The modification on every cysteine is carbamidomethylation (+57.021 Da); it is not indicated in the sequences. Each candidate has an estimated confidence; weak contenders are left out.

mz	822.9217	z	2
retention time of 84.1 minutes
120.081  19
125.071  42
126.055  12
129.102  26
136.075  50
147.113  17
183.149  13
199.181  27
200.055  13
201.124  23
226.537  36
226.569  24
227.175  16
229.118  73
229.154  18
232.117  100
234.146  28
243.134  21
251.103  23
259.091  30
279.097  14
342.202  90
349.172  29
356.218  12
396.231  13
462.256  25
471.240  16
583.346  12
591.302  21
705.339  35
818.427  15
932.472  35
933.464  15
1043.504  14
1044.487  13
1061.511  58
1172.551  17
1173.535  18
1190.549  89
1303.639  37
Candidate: LDLLEENLNELDSK
Match probability: 99%
PTMs: none
Formula: C70H117N17O28
Calculated monoisotopic mass: 1643.8254 Da
Precursor mass error: +2.1 ppm
Intensity explained: 65%
Bond coverage: 12 of 13
Species: Fervidobacterium pennivorans
Order taken from the database: L1-D2
Fragment ions: 147.113: y1 | 234.146: y2 | 349.172: y3 | 462.256: y4 | 591.302: y5 | 705.339: y6 | 818.427: y7 | 932.472: y8 | 1061.511: y9 | 1190.549: y10 | 1303.639: y11 | 229.118: b2 | 342.202: b3 | 129.102: y1-18 | 1043.504: y9-18 | 1044.487: y9-17 | 1172.551: y10-18 | 1173.535: y10-17 | 201.124: a2 | 199.181: LL-28 internal | 227.175: LL internal | 243.134: LE internal | 259.091: EE internal | 356.218: LLE internal

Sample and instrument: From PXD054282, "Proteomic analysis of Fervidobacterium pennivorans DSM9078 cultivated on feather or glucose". Sample species: Fervidobacterium pennivorans DSM 9078. Conditions of this sample: strain: DSM 9078; genome: CP003260. The protein sample was treated with trypsin for digestion. Tandem mass spectra were obtained on Orbitrap Exploris 480.